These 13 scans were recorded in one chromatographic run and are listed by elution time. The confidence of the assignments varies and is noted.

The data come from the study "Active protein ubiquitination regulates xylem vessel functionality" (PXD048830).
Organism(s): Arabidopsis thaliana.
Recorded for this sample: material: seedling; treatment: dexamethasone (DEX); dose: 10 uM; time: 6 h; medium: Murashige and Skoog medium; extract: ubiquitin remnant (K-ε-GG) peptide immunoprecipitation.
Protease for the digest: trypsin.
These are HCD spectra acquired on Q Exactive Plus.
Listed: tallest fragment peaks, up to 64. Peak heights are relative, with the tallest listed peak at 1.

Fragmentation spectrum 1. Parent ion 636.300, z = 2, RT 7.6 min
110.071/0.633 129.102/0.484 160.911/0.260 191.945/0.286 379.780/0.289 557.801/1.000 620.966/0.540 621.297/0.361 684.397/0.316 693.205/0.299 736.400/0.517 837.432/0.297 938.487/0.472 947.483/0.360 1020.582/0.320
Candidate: M[Oxidation]DATTPK[GG]YSK 85%
What each peak is: 736.400 [y5+]; 129.102 [y1-H2O+]; 938.487 [y7+]; 837.432 [y6+]

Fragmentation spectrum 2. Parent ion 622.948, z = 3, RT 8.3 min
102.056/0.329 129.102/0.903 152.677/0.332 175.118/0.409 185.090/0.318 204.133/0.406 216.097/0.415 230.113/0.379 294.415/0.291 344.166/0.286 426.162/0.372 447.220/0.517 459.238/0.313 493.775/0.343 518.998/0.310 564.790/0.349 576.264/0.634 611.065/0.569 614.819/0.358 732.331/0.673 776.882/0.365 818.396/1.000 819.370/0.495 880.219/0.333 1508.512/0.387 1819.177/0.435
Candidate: QTSSGATDSDVK[GG]ENEGK 90%
What each peak is: 818.396 [y6+]; 129.102 [y1-H2O+]; 732.331 [y13++]; 576.264 [y5+]; 447.220 [y4+]; 819.370 [y15++]; 216.097 [int SGA]; 204.133 [y2+]; 230.113 [b2+]; 102.056 [E immonium]; 459.238 [y7++]

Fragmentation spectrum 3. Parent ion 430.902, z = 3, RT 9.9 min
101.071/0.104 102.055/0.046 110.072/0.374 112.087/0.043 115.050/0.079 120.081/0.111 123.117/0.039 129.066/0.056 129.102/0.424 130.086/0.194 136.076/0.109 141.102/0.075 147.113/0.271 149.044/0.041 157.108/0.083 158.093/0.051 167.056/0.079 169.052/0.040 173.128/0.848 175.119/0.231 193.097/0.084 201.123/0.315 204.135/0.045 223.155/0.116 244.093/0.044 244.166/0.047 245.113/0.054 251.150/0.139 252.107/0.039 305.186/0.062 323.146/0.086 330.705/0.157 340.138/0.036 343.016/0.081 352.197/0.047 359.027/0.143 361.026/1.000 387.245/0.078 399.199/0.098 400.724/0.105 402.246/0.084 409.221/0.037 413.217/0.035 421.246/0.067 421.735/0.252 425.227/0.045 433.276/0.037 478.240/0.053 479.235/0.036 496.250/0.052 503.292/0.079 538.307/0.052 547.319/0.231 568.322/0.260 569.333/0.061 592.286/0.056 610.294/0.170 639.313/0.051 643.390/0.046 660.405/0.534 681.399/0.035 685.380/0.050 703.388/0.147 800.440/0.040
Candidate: HITGSNIGGHAVK 99%
What each peak is: 129.102 [y1-H2O+]; 110.072 [H immonium]; 147.113 [y1+]; 568.322 [y6+]; 130.086 [y1-NH3+]; 610.294 [b6+]; 251.150 [b2+]; 223.155 [a2+]; 323.146 [int GGHA]; 592.286 [b6-H2O+]; 478.240 [b5-H2O+]; 496.250 [b5+]; 352.197 [b3+]; 425.227 [p-NH3+++]; 252.107 [int GGH]; 409.221 [b4+]; 479.235 [b10-NH3++]; 681.399 [y7+]

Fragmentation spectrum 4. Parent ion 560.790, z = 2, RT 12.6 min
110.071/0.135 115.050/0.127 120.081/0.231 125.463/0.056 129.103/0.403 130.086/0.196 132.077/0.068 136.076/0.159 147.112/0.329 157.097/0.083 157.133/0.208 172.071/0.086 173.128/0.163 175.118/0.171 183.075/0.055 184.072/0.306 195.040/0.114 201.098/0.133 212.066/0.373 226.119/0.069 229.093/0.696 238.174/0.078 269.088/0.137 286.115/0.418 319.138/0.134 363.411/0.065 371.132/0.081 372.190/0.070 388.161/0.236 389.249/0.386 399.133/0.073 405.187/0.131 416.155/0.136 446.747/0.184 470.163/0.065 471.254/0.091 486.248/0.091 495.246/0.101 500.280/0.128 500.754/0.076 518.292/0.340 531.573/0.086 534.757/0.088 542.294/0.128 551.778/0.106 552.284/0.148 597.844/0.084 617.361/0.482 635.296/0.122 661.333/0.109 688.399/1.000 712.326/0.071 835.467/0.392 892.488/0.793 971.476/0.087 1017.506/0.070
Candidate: NNGFAVEK[GG]K 98%
What each peak is: 688.399 [y5+]; 892.488 [y7+]; 229.093 [b2+]; 617.361 [y4+]; 286.115 [b3+]; 129.103 [y1-H2O+]; 835.467 [y6+]; 389.249 [y2+]; 212.066 [b2-NH3+]; 518.292 [y3+]; 147.112 [y1+]; 120.081 [F immonium]; 130.086 [y1-NH3+]; 446.747 [y7++]; 269.088 [b3-NH3+]; 416.155 [b4-NH3+]; 319.138 [int NGF]; 201.098 [a2+]; 542.294 [int AVEK[GG]]; 500.280 [y3-H2O+]; 471.254 [int VEK[GG]]; 172.071 [int NG]; 372.190 [int EK[GG]]

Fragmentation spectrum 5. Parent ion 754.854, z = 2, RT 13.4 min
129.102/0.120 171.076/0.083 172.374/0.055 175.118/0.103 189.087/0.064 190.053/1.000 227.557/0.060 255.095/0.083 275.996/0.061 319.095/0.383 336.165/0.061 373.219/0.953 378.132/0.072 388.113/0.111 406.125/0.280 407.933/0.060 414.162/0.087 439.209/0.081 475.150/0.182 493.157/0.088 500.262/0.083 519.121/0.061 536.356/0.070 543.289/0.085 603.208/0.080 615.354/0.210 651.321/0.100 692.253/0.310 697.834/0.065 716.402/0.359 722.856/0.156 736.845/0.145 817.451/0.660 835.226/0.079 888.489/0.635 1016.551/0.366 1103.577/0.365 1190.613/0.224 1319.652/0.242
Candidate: [Acetyl]-M[Oxidation]ESSQATTK[GG]PTR 99%
What each peak is: 190.053 [b1+]; 373.219 [y3+]; 817.451 [y6+]; 888.489 [y7+]; 319.095 [b2+]; 1016.551 [y8+]; 1103.577 [y9+]; 716.402 [y5+]; 692.253 [b6+]; 406.125 [b3+]; 1319.652 [y11+]; 1190.613 [y10+]; 615.354 [y4+]; 475.150 [b4-H2O+]; 722.856 [p-CH4SO++]; 388.113 [b3-H2O+]; 175.118 [y1+]; 651.321 [y11-H2O++]; 493.157 [b4+]; 543.289 [y9-H2O++]; 500.262 [y8-NH3++]; 255.095 [b2-CH4SO+]; 603.208 [b5-H2O+]; 378.132 [a3+]

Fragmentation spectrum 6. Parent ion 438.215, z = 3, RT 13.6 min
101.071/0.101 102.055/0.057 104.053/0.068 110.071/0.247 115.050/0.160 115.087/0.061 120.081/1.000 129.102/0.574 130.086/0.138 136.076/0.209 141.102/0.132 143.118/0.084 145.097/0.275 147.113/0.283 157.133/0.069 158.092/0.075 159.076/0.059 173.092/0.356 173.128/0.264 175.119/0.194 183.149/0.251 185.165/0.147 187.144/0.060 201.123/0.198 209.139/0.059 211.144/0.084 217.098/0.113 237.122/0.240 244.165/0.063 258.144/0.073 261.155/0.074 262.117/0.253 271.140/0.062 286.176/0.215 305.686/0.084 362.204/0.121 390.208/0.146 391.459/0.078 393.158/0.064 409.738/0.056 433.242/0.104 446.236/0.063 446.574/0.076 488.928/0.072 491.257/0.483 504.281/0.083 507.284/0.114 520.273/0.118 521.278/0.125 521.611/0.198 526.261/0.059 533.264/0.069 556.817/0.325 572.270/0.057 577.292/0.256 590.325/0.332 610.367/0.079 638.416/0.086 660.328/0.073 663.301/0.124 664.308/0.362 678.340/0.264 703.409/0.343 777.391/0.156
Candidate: FNMK[GG]TGSASQK 99%
What each peak is: 120.081 [F immonium]; 129.102 [y1-H2O+]; 173.092 [y3-NH3++]; 147.113 [y1+]; 678.340 [y7+]; 577.292 [y6+]; 262.117 [b2+]; 130.086 [y1-NH3+]; 362.204 [y3+]; 520.273 [y5+]; 433.242 [y4+]; 101.071 [Q immonium]; 258.144 [y2-NH3+]; 660.328 [y7-H2O+]; 104.053 [M immonium]; 393.158 [b3+]; 526.261 [y9++]

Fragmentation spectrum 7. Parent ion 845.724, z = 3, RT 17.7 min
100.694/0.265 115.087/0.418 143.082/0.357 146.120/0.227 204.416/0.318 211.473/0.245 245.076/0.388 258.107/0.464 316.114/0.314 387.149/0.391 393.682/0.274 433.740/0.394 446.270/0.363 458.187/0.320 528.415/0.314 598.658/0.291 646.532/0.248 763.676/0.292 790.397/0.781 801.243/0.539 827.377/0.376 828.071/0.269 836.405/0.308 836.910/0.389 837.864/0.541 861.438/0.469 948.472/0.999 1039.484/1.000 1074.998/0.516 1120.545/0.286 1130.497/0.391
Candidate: AADEAGQKDK[GG]DGDTASASQETVAR 55%; else AADEAGQK[GG]DKDGDTASASQETVAR 35%
The doubt is over which residue is modified.
What each peak is, taking the likeliest candidate: 1039.484 [y19++]; 948.472 [y9+]; 790.397 [y7+]; 837.864 [b16++]; 1074.998 [y20++]; 861.438 [y8+]; 258.107 [b3+]; 115.087 [a2+]; 387.149 [b4+]; 245.076 [int DE]; 446.270 [y4+]; 143.082 [b2+]; 458.187 [b5+]; 316.114 [int ADE]; 1120.545 [y11+]

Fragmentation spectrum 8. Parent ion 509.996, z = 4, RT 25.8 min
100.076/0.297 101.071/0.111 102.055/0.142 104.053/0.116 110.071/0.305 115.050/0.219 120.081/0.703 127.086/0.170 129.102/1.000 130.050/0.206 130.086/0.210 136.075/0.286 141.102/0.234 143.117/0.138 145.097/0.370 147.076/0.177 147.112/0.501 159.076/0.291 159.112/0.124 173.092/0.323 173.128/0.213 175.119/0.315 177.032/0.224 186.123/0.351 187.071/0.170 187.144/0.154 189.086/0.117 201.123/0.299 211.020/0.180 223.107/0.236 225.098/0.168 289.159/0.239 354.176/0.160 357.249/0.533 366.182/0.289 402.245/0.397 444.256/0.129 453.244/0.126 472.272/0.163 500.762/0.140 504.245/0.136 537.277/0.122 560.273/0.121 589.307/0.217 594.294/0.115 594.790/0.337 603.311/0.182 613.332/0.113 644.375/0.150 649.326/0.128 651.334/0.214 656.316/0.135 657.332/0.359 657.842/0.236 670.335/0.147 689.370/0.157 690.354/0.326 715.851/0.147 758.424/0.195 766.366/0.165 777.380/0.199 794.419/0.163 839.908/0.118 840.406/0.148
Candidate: ATGEFTKDENDANK[GG]LNR 95%
What each peak is: 120.081 [F immonium]; 402.245 [y3+]; 145.097 [a2+]; 173.092 [b2+]; 175.119 [y1+]; 289.159 [y2+]; 758.424 [y5+]; 766.366 [y12++]; 644.375 [y4+]; 840.406 [y13++ isotope]; 715.851 [y11++]; 102.055 [E immonium]; 560.273 [y13+++]; 839.908 [y13++]; 594.294 [y9++]

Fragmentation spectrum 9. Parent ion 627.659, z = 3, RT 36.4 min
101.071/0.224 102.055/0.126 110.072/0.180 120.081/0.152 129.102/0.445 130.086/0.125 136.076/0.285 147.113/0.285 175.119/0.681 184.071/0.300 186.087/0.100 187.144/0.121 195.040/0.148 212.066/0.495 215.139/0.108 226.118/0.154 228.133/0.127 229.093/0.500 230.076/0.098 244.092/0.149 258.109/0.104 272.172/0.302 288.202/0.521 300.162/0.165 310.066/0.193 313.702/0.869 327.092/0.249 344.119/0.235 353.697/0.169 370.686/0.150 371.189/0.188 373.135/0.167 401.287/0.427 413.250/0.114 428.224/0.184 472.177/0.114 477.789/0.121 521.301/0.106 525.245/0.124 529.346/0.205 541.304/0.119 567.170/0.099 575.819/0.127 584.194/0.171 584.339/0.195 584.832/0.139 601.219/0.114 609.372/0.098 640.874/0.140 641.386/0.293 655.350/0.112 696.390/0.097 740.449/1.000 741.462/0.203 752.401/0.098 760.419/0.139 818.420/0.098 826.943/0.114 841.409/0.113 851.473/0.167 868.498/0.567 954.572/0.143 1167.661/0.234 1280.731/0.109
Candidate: NNDQELGK[GG]QNPQLLR 99%
What each peak is: 313.702 [y5++]; 175.119 [y1+]; 868.498 [y7+]; 288.202 [y2+]; 229.093 [b2+]; 212.066 [b2-NH3+]; 401.287 [y3+]; 327.092 [b3-NH3+]; 344.119 [b3+]; 1167.661 [y9+]; 101.071 [Q immonium]; 529.346 [y4+]; 584.339 [y9++]; 371.189 [int QEL]; 428.224 [int GK[GG]Q]; 584.194 [b5-NH3+]; 851.473 [y7-NH3+]; 373.135 [int DQE]; 226.118 [int PQ]; 244.092 [int DQ]; 640.874 [y10++]; 760.419 [y12-H2O++]; 575.819 [y9-NH3++]; 102.055 [E immonium]; 541.304 [int LGK[GG]Q]; 413.250 [int LGK[GG]]; 472.177 [b4+]; 601.219 [b5+]; 826.943 [y13++]; 1280.731 [y10+]; 258.109 [int QE]; 609.372 [y5-NH3+]; 230.076 [int ND]; 818.420 [y13-NH3++]; 696.390 [y11-H2O++]

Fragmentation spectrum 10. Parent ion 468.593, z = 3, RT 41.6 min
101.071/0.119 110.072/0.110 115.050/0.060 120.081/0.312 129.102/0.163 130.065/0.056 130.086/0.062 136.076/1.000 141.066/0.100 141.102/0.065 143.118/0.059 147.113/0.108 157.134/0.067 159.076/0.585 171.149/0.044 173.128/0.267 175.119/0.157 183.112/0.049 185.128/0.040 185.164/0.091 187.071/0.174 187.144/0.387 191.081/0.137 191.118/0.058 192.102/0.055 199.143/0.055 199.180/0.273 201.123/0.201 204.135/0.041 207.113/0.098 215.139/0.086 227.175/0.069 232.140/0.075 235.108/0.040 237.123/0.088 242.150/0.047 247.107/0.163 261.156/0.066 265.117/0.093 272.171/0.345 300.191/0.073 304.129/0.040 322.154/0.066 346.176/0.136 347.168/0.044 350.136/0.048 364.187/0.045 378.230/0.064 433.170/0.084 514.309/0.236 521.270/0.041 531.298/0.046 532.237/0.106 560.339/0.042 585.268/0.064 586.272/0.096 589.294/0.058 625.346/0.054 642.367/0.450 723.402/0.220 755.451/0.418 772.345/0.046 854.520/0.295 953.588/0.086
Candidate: DAYTVVIQK[GG]PR 99%
What each peak is: 136.076 [Y immonium]; 159.076 [a2+]; 642.367 [y4+]; 755.451 [y5+]; 272.171 [y2+]; 854.520 [y6+]; 173.128 [int TV-CO]; 514.309 [y3+]; 201.123 [int TV]; 187.071 [b2+]; 247.107 [int YT-H2O]; 175.119 [y1+]; 346.176 [int YTV-H2O]; 101.071 [Q immonium]; 532.237 [b5-H2O+]; 207.113 [int AY-CO]; 265.117 [int YT]; 237.123 [int YT-CO]; 953.588 [y7+]; 433.170 [b4-H2O+]; 300.191 [int TVV]; 378.230 [y5++]; 199.143 [int VV]; 625.346 [y4-NH3+]; 183.112 [int TV-H2O]; 350.136 [b3+]; 242.150 [int IQ]; 364.187 [int YTV]; 171.149 [int VV-CO]; 235.108 [int AY]

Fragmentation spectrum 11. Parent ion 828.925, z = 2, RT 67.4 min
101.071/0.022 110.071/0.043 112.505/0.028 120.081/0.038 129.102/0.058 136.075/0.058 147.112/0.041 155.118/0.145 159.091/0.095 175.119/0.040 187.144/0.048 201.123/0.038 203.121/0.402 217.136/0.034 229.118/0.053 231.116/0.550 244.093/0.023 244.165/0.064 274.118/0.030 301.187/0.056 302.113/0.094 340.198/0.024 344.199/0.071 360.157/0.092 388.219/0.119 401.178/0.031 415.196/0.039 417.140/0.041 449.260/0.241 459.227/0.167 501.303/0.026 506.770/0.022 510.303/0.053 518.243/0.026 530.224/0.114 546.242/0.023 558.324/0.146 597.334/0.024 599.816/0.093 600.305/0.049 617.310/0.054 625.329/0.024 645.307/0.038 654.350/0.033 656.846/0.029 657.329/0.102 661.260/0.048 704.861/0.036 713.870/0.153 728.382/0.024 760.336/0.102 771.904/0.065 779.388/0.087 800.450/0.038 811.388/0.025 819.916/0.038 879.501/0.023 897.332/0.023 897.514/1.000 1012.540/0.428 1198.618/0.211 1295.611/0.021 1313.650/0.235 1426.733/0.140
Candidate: VMLDWDPK[GG]GISGPK 99%
What each peak is: 897.514 [y8+]; 231.116 [b2+]; 1012.540 [y9+]; 203.121 [a2+]; 449.260 [y8++]; 1313.650 [y11+]; 1198.618 [y10+]; 459.227 [b4+]; 713.870 [y12++]; 558.324 [y6+]; 1426.733 [y12+]; 388.219 [y4+]; 530.224 [int LDWD]; 657.329 [y11++]; 760.336 [b6+]; 159.091 [W immonium]; 302.113 [int DW]; 599.816 [y10++]; 360.157 [int MLD]; 779.388 [y13++]; 344.199 [b3+]; 244.165 [y2+]; 129.102 [y1-H2O+]; 301.187 [y3+]; 617.310 [a5+]; 510.303 [int PK[GG]GI]; 229.118 [int LD]; 147.112 [y1+]; 417.140 [int DWD]; 415.196 [int LDW]; 645.307 [b5+]; 201.123 [int IS]; 819.916 [p-H2O++]; 704.861 [y12-H2O++]; 274.118 [int DW-CO]; 501.303 [y5+]; 340.198 [int PK[GG]]; 597.334 [int PK[GG]GIS]; 879.501 [y8-H2O+]; 506.770 [y9++]

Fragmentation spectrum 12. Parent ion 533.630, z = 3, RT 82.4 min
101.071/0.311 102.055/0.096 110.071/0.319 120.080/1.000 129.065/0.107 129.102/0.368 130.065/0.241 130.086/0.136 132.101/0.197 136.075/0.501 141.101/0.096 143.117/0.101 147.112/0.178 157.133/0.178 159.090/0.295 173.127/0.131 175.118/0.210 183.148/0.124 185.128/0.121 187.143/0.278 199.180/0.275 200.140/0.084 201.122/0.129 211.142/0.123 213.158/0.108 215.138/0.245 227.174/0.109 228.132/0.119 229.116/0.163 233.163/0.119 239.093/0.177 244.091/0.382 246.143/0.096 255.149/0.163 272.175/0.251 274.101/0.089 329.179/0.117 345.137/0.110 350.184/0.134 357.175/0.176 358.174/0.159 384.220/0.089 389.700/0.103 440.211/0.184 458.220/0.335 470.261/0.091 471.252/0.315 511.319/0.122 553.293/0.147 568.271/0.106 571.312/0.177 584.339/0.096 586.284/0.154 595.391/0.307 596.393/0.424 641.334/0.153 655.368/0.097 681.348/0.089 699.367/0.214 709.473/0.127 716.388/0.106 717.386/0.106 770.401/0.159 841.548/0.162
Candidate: LTGDALQAIDK[GG]LNI 99%
What each peak is: 458.220 [b5+]; 471.252 [int IDK[GG]]; 101.071 [Q immonium]; 187.143 [a2+]; 215.138 [b2+]; 699.367 [b7+]; 132.101 [y1+]; 440.211 [b5-H2O+]; 571.312 [b6+]; 229.116 [y2-NH3+]; 770.401 [b8+]; 553.293 [b6-H2O+]; 350.184 [y5-NH3++]; 228.132 [y2-H2O+]; 345.137 [int TGDA]; 716.388 [y5+]; 246.143 [y2+]; 584.339 [y4-NH3+]; 681.348 [b7-H2O+]; 384.220 [int ALQA]; 274.101 [int TGD]
Likely interfering peptide: DAGLLPLLPR (2+), giving 175.118 [y1+]; 244.091 [b3+]; 357.175 [b4+]; 470.261 [b5+]; 595.391 [y5+]

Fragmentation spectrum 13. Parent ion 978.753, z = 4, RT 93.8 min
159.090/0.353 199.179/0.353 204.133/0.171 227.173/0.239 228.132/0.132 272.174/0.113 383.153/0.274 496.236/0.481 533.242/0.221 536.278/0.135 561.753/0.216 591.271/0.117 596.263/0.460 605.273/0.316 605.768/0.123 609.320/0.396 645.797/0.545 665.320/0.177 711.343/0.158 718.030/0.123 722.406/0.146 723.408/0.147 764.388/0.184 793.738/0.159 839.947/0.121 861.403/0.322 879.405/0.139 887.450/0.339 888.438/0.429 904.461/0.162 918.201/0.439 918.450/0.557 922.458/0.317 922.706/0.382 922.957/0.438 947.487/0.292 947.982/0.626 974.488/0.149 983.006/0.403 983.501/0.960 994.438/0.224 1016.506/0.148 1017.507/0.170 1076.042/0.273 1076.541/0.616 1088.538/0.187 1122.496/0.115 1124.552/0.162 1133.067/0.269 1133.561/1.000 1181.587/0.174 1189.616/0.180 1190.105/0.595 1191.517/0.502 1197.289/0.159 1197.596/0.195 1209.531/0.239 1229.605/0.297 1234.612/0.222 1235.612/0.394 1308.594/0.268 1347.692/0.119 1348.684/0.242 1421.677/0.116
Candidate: LLPPGGQVEVDDAGSVINWASENLK[GG]AHLPTSVNANGK 80%; else LLPPGGQVEVDDAGSVINWASENLKAHLPTSVNANGK[GG] 5%
The doubt is over which residue is modified.
What each peak is, taking the likeliest candidate: 983.501 [y10-NH3+]; 947.982 [y17++ isotope]; 1076.541 [y19++ isotope]; 983.006 [y18++]; 159.090 [W immonium]; 199.179 [a2+]; 887.450 [y9+]; 947.487 [y17++]; 1076.042 [y19++]; 1133.067 [y20++]; 227.173 [b2+]; 1189.616 [y21++]; 204.133 [y2+]; 1124.552 [y20-NH3++]; 974.488 [p-NH3++++]; 536.278 [int PPGGQV]